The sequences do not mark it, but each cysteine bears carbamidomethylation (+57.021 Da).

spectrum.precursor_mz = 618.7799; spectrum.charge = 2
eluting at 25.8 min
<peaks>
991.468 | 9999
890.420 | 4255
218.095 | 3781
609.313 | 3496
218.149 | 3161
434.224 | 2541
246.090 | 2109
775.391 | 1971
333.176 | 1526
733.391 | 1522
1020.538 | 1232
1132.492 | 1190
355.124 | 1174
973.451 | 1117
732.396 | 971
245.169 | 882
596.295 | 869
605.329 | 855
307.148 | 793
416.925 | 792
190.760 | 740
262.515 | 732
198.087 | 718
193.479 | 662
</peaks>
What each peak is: 218.149: y2 +AK | 333.176: y3 +D | 434.224: y4 +T | 775.391: y7 +NNL | 890.420: y8 +D | 991.468: y9 +T | 246.090: b2 +NM | 973.451: y9-H2O | 218.095: a2
Call: NMTDNNLTDAK
Match confidence: 0.99
Modifications: none; Calculated mass: 1235.5452 Da; Explained intensity: 65%; Bonds covered: 6 of 10; Source protein: EDC4-like protein pdc1 beta-propeller domain-containing protein (CTHT_0007720, G0RYS4); Residues: 1133-1143; Residues whose order the peaks leave open: N1-M2, N5-L7, A10-K11

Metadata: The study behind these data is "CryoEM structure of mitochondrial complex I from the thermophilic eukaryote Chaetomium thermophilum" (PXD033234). Species: Thermochaetoides thermophila. Recorded for this sample: material: purified mitochondrial complex I. Digest: trypsin. Note that the data were acquired on Orbitrap Fusion Lumos with HCD fragmentation.